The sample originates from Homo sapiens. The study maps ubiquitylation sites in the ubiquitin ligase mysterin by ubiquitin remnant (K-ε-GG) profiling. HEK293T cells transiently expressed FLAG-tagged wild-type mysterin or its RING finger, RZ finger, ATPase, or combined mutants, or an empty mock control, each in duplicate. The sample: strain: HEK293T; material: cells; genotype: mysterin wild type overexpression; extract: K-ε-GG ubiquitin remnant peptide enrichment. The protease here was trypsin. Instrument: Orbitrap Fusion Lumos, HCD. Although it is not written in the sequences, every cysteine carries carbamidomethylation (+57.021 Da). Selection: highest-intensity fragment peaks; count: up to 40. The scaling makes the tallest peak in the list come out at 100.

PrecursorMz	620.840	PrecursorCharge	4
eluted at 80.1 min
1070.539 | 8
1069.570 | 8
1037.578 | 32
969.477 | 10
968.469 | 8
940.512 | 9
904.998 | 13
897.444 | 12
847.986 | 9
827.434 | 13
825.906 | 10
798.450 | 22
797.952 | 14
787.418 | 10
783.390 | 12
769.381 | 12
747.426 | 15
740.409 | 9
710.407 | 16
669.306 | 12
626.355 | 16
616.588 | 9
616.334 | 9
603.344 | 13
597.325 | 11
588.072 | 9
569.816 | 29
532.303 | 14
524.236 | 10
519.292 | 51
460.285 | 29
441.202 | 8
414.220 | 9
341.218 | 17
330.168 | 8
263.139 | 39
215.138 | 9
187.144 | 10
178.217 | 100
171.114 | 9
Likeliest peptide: QDLTTLDVTK[GG]LTPLSHEVISR
Probability correct: 99%
Molecular formula: C107H182N30O37
Explained intensity: 51%
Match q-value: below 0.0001
Measured neutral mass: 2479.331 Da
Residues the ladder does not order: Q1-L6, D7-V8, E17-R21
Fragment assignments: y5 = 603.344, y6 = 740.409, y7 = 827.434, y7++ = 414.220, y8 = 940.512, y9 = 1037.578, y9++ = 519.292, y10++ = 569.816, y11++ = 626.355, y12++ = 747.426, y13++ = 797.952, y13+++ = 532.303, y15++ = 904.998, b4-NH3 = 441.202, b7-H2O = 769.381, b9-H2O = 969.477, precursor-H2O++++ = 616.334, precursor-NH3++++ = 616.588, internal LT-CO = 187.144, internal LT = 215.138, internal DLT = 330.168, y13++ isotope = 798.450